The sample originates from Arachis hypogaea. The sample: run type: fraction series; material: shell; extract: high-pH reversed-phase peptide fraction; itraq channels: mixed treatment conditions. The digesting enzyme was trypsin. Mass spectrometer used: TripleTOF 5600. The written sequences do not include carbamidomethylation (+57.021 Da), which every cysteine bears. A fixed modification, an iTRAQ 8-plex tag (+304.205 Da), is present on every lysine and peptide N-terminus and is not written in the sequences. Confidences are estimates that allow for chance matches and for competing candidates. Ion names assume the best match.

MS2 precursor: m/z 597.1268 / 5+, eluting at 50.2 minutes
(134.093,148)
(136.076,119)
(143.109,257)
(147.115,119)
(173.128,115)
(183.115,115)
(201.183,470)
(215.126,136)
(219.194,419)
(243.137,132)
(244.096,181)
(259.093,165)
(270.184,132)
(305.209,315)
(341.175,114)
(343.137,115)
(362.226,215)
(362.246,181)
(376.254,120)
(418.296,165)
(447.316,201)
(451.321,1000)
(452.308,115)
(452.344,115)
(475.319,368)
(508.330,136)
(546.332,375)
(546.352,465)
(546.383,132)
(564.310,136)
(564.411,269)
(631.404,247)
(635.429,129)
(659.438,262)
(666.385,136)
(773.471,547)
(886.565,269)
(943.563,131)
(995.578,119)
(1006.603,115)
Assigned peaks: {"451.32": "y1", "773.47": "b5", "546.35": "b3", "475.32": "b2", "564.41": "y2", "886.57": "b6", "659.44": "b4", "447.32": "a2", "635.43": "y3", "995.58": "y7"}
Candidate peptides:
  GIALNLENENVGIVVFGSDTAIK (0.90)
PTMs: only the fixed ones
Formula: C119[13C]14H221N33[15N]2O41
Precursor mass error: -24.1 ppm
Intensity explained: 40%
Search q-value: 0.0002
Order not fixed by the main ion series: G1-I2, E7-F16, G17-T20